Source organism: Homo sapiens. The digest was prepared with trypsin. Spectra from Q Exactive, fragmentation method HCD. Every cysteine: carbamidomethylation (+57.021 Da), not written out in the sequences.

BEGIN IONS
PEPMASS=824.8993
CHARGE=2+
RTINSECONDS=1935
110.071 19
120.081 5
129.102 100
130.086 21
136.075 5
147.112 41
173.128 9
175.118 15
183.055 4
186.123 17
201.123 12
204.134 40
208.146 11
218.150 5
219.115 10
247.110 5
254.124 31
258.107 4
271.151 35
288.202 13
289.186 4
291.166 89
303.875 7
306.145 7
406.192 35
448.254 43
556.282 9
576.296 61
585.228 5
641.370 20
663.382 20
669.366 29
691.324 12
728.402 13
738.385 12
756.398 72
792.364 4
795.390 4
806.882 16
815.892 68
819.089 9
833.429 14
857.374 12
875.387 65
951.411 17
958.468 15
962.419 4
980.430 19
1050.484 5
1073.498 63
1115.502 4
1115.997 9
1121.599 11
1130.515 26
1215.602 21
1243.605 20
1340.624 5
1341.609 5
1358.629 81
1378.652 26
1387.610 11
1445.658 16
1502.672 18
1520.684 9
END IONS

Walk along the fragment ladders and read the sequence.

Given a precursor m/z of 824.8993 and a charge of 2+, the neutral mass equals 1647.784 Da.

y ions read from the C-terminal end; the starting point is water plus a proton (19.018):
y1 147.112: +128.094 = K
y2 204.134: +57.022 = G
y3 291.166: +87.032 = S
y4 406.192: +115.026 = D
y6 576.296: +170.104 = a gap that could be A + V, or G + L/I
y7 691.324: +115.028 = D
y? 980.430: +289.106 = unidentified residues
y? 1378.652: +398.222 = unidentified residues
What is left from the last y ion to MH+: 270.14 = a gap that could be N + R

b ions in order from the N-terminus, measured from a proton (1.007):
b2 271.151: +270.144 = a gap that could be N + R
b? 556.282: +285.131 = a gap that could be E + R, or V + W
b? 669.366: +113.084 = L/I
b? 756.398: +87.032 = S
b? 958.468: +202.070 = a gap that could be A + M, or D + S
b? 1073.498: +115.030 = D
b? 1130.515: +57.017 = G
b? 1243.605: +113.090 = L/I
b? 1358.629: +115.024 = D
b? 1445.658: +87.029 = S
b? 1502.672: +57.014 = G
Gap from the last b ion to MH+ - H2O: 128.11 = K

The steps fix <gap 270.144><gap 285.131>LS<gap 202.070>DGLDSGK, where a mass stands for residues that they leave open. Mass does not tell L from I, so L stands for either.

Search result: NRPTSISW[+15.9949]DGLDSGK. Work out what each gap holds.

NR weighs 270.144, for the gap of 270.144.
PTS weighs 285.132, for the gap of 285.131.
W[+15.9949] weighs 202.074, for the gap of 202.070.
Total: 1647.785 Da calculated, 1647.784 Da from the precursor.

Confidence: fairly high, 90%
Annotation: y1-H2O 129.102, y1-NH3 130.086, y1 147.112, SI-CO internal 173.128, y2-H2O 186.123, SI internal 201.123, y2 204.134, b2-NH3 254.124, b2 271.151, y3 291.166, y4 406.192, b5 556.282, y6 576.296, a6 641.370, b6 669.366, y7 691.324, a7 728.402, b7-H2O 738.385, b7 756.398, p-H2O++ 815.892, y8-H2O 875.387, b8 958.468, y9-H2O 962.419, y9 980.430, b9 1073.498, b10 1130.515, a11 1215.602, b11 1243.605, b12-H2O 1340.624, b12-NH3 1341.609, b12 1358.629, y13 1378.652, b13 1445.658, b14 1502.672